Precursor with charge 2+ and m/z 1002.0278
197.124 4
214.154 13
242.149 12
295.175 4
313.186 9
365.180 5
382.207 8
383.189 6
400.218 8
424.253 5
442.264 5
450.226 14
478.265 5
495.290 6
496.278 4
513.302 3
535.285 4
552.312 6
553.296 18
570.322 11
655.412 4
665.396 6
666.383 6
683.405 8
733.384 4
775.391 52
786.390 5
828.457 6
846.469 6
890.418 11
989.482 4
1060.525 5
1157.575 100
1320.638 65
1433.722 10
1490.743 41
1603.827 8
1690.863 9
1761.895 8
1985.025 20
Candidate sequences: {"QIASLGIYPAVDPLDSTSR": "very high"}
Monoisotopic mass: 2002.0371 Da; Mass error: +2.0 ppm; Share of listed intensity explained: 89%; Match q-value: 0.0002; Source protein: ATP synthase subunit beta (atpD, P0ABB6); Taxon: Escherichia coli; Precursor neutral mass: 2002.041 Da; Residues the ladder does not order: Q1-I2, P13-D15, S16-R19
Identified fragments:
- y4, 450.23
- y7, 775.39
- y8, 890.42
- y9, 989.48
- y10, 1060.53
- y11, 1157.58
- y12, 1320.64
- y13, 1433.72
- y14, 1490.74
- y15, 1603.83
- y16, 1690.86
- y17, 1761.90
- b2, 242.15
- b3, 313.19
- b4, 400.22
- b5, 513.30
- b6, 570.32
- b7, 683.41
- b8, 846.47
- b3-H2O, 295.18
- b4-H2O, 382.21
- b4-NH3, 383.19
- b5-H2O, 495.29
- b5-NH3, 496.28
- b6-H2O, 552.31
- b6-NH3, 553.30
- b7-H2O, 665.40
- b7-NH3, 666.38
- b8-H2O, 828.46
- a2, 214.15
- a7, 655.41

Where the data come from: In terms of species, the sample is from Escherichia coli. Sample conditions: strain: chi1488 (minicell-producing); material: minicells (cell poles); extract: anti-GFP pull-down of MS2-GFP-bound RNA, on-bead tryptic digest. The peptides result from digestion with trypsin. These spectra were measured on Q Exactive Plus. Charge deconvolution was applied to those fragments whose charge was readable.